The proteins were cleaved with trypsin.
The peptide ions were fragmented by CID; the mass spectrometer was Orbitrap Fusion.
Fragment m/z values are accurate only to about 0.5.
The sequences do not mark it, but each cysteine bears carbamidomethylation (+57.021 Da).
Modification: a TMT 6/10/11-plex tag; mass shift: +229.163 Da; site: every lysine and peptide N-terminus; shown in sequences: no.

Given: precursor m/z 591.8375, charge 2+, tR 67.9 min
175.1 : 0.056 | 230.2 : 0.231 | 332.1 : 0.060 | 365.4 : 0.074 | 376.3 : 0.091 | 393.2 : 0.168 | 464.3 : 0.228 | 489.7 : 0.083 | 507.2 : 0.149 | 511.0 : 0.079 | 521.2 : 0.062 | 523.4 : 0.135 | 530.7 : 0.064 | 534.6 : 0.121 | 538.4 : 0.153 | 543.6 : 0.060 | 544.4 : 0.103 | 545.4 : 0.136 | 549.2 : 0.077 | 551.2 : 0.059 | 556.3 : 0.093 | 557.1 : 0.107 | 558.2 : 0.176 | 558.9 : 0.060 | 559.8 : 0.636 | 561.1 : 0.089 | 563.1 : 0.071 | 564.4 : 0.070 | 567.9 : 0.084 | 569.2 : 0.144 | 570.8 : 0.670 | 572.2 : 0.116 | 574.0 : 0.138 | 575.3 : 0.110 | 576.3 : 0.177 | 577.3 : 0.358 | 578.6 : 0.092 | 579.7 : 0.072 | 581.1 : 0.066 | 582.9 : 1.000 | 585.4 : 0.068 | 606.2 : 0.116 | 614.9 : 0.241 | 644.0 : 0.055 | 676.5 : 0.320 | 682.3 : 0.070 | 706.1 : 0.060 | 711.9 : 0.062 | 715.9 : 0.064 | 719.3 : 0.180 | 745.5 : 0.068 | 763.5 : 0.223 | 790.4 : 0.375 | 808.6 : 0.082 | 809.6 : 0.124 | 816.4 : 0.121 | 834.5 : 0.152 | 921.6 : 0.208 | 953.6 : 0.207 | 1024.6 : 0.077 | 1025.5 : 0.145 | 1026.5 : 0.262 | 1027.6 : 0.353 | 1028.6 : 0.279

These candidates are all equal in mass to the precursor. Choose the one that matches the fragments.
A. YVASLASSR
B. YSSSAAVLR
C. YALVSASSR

C, sequence YALVSASSR.

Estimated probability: 0.99
Peak labels:
y1: 175.1
y3-17: 332.1
a1: 365.4
b1: 393.2
b2: 464.3
y5: 507.2
b3: 577.3
parent-18^2+: 582.9
y6: 606.2
b4: 676.5
y7: 719.3
b5-18: 745.5
b5: 763.5
y8: 790.4
b6-18: 816.4
b6: 834.5
b7: 921.6